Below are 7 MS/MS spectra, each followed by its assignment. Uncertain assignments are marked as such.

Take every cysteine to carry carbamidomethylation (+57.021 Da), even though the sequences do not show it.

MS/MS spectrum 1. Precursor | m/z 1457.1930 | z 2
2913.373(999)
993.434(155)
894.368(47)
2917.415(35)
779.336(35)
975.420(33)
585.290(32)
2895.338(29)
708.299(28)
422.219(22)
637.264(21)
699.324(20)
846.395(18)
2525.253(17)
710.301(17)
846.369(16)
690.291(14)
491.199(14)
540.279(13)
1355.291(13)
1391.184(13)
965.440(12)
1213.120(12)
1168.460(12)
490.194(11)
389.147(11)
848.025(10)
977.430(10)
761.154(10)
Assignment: ECVTFAADVPVYIAGQQAFFNYSTSK (confidence 90%)
Molecular formula: C133H193N31O41S | Cleavages seen: 11 of 25 | Protein: Heterogeneous nuclear ribonucleoprotein L-like (Hnrnpll, Q921F4)
Fragment matches:
389.147 → b3
422.219 → y4
490.194 → b4
585.290 → y5
637.264 → b5
690.291 → b6-H2O
699.324 → y6
708.299 → b6
779.336 → b7
846.395 → y7
894.368 → b8
965.440 → a9
975.420 → b9-H2O
993.434 → b9
2525.253 → y23
2913.373 → parent

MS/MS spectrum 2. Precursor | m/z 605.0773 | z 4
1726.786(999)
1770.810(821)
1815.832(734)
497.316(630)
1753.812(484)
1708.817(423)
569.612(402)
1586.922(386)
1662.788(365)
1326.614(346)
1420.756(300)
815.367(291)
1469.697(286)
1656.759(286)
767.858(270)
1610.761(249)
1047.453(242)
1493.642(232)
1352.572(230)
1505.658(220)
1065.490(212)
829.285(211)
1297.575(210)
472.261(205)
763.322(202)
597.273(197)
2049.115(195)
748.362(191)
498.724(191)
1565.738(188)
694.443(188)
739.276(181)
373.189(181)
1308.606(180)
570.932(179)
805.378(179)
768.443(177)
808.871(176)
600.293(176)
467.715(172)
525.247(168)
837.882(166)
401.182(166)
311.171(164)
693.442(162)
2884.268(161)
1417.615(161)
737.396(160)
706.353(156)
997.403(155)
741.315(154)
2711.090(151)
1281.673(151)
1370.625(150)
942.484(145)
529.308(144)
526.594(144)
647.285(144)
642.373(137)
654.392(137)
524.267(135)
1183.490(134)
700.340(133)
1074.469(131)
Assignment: THTFHFLLGSIHGEFPVPKPR (confidence 60%); or something unlisted (confidence 40%)
Fragment matches:
497.316 → y4
526.594 → b14(3+)
693.442 → y6
1420.756 → y13

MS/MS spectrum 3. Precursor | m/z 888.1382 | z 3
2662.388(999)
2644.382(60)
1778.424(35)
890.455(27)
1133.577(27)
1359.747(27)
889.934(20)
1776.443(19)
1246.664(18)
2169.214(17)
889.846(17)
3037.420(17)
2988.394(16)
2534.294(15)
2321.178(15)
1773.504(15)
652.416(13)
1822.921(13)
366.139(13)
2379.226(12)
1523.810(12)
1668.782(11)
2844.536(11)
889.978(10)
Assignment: RPNVNLTSNHLLYHYWIAVSHK (confidence 60%); or something unlisted (confidence 40%)
Fragment matches:
1133.577 → b10
1246.664 → b11
1359.747 → b12
1822.921 → b15
2379.226 → b20
2662.388 → parent

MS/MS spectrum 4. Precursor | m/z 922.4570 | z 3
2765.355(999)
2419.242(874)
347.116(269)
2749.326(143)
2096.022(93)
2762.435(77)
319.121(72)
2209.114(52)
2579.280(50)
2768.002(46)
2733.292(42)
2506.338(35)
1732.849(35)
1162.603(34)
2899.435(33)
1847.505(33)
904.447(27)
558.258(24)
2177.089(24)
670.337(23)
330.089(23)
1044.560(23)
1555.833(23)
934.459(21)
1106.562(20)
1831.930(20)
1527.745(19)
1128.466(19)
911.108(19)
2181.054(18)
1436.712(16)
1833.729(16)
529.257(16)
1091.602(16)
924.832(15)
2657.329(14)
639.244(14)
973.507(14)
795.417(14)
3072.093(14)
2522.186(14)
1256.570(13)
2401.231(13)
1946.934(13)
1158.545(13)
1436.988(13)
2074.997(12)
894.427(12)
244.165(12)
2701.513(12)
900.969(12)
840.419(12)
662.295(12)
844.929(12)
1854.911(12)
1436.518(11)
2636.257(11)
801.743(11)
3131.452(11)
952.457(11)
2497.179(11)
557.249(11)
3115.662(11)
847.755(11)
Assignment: WCPILYTVAVAHVNSFIFCQDPK (confidence 90%)
Molecular formula: C129H189N31O33S2 | Cleavages seen: 7 of 22 | Protein: RNA polymerase II-associated protein 1 (Rpap1, Q80TE0)
Fragment matches:
244.165 → y2
319.121 → a2
347.116 → b2
529.257 → a4
557.249 → b4
670.337 → b5
934.459 → b7
1732.849 → y15
1831.930 → y16
2096.022 → y18
2209.114 → y19
2401.231 → y21-H2O
2419.242 → y21
2522.186 → b21
2579.280 → y22
2765.355 → parent

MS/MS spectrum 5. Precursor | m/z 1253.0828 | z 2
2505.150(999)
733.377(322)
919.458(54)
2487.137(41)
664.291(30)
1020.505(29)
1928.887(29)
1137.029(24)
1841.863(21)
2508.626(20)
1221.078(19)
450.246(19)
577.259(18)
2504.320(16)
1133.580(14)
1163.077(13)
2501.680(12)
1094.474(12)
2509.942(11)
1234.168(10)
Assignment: SFLGGDSPSM(+15.99)VDYLTWPWFQR (confidence 90%)
Molecular formula: C117H161N27O33S | Cleavages seen: 8 of 20 | Protein: Glutathione S-transferase omega-1 (Gsto1, O09131)
Fragment matches:
450.246 → y3
577.259 → b6
664.291 → b7
733.377 → y5
919.458 → y6
1020.505 → y7
1094.474 → b11
1133.580 → y8
1221.078 → parent-CH4SO(2+)
1841.863 → y14
1928.887 → y15
2505.150 → parent

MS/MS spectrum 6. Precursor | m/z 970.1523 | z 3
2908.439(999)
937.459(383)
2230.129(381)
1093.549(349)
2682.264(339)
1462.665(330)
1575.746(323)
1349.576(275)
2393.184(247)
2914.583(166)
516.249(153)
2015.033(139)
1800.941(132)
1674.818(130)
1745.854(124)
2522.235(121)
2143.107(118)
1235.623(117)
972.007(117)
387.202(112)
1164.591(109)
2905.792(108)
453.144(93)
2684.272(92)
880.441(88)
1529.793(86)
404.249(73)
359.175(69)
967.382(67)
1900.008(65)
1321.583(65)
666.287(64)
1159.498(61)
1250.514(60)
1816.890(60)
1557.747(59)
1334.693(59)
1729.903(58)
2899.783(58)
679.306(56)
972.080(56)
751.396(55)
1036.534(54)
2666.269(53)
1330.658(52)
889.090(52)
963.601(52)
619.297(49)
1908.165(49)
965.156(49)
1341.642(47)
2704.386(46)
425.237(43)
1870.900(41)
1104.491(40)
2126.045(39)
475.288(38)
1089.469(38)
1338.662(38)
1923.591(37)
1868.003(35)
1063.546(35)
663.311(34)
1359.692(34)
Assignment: LICEYSQDVASIAVDTTQHLAEIFGK (confidence 90%)
Molecular formula: C128H202N32O43S | Cleavages seen: 11 of 25 | Protein: Importin-8 (Ipo8, Q7TMY7)
Fragment matches:
387.202 → b3
453.144 → int CEY
516.249 → b4
679.306 → b5
1063.546 → y20-NH3(2+)
1341.642 → y24(2+)
1359.692 → y12
1529.793 → y14
1729.903 → y16
1800.941 → y17
1900.008 → y18
2015.033 → y19
2126.045 → y20-NH3
2143.107 → y20
2230.129 → y21
2393.184 → y22
2522.235 → y23
2682.264 → y24
2908.439 → parent

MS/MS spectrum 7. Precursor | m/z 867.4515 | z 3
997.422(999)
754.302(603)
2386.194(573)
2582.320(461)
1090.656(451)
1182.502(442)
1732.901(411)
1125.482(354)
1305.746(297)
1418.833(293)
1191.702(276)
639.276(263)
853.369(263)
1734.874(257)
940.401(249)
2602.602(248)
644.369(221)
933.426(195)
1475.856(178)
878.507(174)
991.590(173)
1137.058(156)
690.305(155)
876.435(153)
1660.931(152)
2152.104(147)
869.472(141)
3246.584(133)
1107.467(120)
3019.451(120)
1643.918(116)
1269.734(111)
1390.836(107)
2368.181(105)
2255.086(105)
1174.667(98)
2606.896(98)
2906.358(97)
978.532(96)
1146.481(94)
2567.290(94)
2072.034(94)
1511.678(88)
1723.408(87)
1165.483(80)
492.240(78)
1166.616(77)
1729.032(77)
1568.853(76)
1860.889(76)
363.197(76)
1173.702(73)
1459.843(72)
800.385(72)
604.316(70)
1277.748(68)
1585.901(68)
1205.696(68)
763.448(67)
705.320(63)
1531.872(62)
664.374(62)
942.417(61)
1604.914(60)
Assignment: TILSNVLHIVTNLGQGSVDM(+15.99)ESTR (confidence 99%)
Molecular formula: C109H186N32O39S | Cleavages seen: 17 of 23 | Protein: Serine-protein kinase ATM (Atm, Q62388)
Fragment matches:
363.197 → y3
492.240 → y4
639.276 → y5
644.369 → b12-H2O(2+)
690.305 → y6-CH4SO
705.320 → y13(2+)
754.302 → y6
853.369 → y7
878.507 → b8
933.426 → y9-CH4SO
940.401 → y8
991.590 → b9
997.422 → y9
1090.656 → b10
1107.467 → y10-H2O
1125.482 → y10
1137.058 → y21(2+)
1165.483 → y11-NH3
1173.702 → b11-H2O
1182.502 → y11
1191.702 → b11
1277.748 → a12
1305.746 → b12
1390.836 → a13
1418.833 → b13
1475.856 → b14
1585.901 → b15-H2O
1643.918 → b16-NH3
1660.931 → b16
2072.034 → y19
2255.086 → y21-H2O
2368.181 → y22-H2O
2386.194 → y22

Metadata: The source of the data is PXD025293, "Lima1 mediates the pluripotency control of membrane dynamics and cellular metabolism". Origin (species): Mus musculus. Peptides were generated by digestion with trypsin. Which instrument? timsTOF Pro. The software merged each recognised isotope cluster into one peak at charge 1.